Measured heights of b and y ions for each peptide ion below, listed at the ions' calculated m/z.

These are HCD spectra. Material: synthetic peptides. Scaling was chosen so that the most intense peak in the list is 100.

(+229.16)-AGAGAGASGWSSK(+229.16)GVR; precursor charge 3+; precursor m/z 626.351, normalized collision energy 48
175.1190	65	y1
274.1874	4	y2
301.2073	47	b1
331.2088	11	y3
358.2288	48	b2
429.2659	46	b3
486.2874	100	b4
557.3245	43	b5
614.3459	60	b6
685.3831	16	b7
772.4151	9	b8
775.4988	1	y5
829.4365	7	b9
862.5308	3	y6
1048.6101	1	y7
1105.6316	1	y8
1192.6636	2	y9

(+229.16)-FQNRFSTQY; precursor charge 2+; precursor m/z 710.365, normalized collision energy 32
182.0812	20	y1
310.1397	17	y2
377.2386	66	b1
388.2242	43	b4^2+
411.1874	9	y3
461.7585	14	b5^2+
505.2972	69	b2
555.7983	31	b7^2+
619.3401	37	b3
619.8276	100	b8^2+
775.4412	9	b4
801.3890	11	y6
915.4319	23	y7
1009.5417	9	b6
1043.4905	57	y8
1110.5894	17	b7
1238.6479	6	b8

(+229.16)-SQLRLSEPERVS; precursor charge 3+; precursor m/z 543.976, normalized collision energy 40
106.0499	7	y1
205.1183	6	y2
294.1610	11	y5^2+
317.2022	9	b1
357.7266	31	b4^2+
361.2194	22	y3
445.2608	56	b2
457.7847	16	b6^2+
490.2620	4	y4
522.3060	100	b7^2+
558.3448	17	b3
570.8323	8	b8^2+
587.3148	78	y5
593.3329	3	y10^2+
635.3536	48	b9^2+
657.3622	5	y11^2+
716.3574	9	y6
803.3893	31	y7
916.4734	19	y8

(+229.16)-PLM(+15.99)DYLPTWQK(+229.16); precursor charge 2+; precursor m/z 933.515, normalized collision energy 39
327.2230	4	b1
376.2757	76	y1
440.3070	31	b2
504.3343	32	y2
690.4136	26	y3
702.3694	18	b4
791.4613	6	y4
865.4327	11	b5
888.5141	100	y5
1001.5981	12	y6
1164.6615	10	y7
1279.6884	4	y8
1362.6965	5	b9

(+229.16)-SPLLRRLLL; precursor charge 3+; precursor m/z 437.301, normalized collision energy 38
132.1019	26	y1
245.1860	8	y2
317.2022	100	b1
335.7398	2	y5^2+
392.2818	4	y6^2+
398.7657	12	b5^2+
414.2550	7	b2
476.8163	11	b6^2+
497.3502	27	y8^2+
514.3712	12	y4
527.3391	53	b3
533.3583	4	b7^2+
589.9004	2	b8^2+
640.4232	6	b4
796.5242	1	b5

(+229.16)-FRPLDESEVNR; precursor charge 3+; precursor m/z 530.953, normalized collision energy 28
175.1190	30	y1
267.1735	16	b2^2+
289.1619	5	y2
372.2419	3	b4^2+
388.2303	21	y3
429.7554	100	b5^2+
494.2767	21	b6^2+
517.2729	17	y4
529.7593	5	y9^2+
533.3397	4	b2
537.7927	6	b7^2+
602.3140	51	b8^2+
604.3049	25	y5
651.8482	22	b9^2+
708.8697	32	b10^2+
733.3475	41	y6
848.3745	12	y7
1058.5112	4	y9

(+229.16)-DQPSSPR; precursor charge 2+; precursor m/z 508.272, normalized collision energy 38
175.1190	39	y1
272.1717	22	y2
345.1971	100	b1
473.2557	83	b2
543.2885	44	y5
657.3405	38	b4
671.3471	98	y6
744.3726	68	b5